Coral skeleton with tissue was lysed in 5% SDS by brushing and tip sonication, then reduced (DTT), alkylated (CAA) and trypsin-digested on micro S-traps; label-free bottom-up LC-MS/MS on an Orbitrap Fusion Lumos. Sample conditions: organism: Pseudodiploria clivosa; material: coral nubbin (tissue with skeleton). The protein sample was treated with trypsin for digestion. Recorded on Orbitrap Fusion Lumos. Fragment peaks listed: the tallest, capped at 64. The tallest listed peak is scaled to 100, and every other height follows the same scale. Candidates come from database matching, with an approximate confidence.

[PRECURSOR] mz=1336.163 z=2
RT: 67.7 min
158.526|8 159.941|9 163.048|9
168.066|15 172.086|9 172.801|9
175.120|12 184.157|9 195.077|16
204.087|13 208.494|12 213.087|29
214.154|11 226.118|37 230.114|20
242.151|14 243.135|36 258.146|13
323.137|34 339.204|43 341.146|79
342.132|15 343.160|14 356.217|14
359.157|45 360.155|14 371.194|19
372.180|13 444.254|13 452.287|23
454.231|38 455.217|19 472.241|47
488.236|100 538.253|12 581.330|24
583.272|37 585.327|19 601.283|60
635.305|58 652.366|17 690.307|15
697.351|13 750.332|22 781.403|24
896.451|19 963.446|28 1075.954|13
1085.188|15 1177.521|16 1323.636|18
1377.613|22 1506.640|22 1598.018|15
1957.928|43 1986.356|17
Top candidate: ETQLEIPQLLEAEDVNVDFPDEK - 99%
Mods: none
Explained intensity: 69%
Cleavages seen: 9 of 22
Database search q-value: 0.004
What each peak is: 213.087 b2-18, 214.154 internal QL-28, 226.118 internal PQ, 230.114 internal TQ, 242.151 internal QL, 243.135 internal LE, 258.146 y2-18, 339.204 internal IPQ, 341.146 b3-18, 342.132 b3-17, 356.217 internal LEI, 359.157 b3, 360.155 internal DFP, 371.194 internal QLE, 452.287 internal IPQL, 454.231 b4-18, 455.217 b4-17, 472.241 b4, 488.236 y4, 581.330 internal PQLLE, 583.272 b5-18, 601.283 b5, 635.305 y5, 652.366 internal PQLLEA, 750.332 y6, 963.446 y8, 1377.613 y12, 1957.928 y17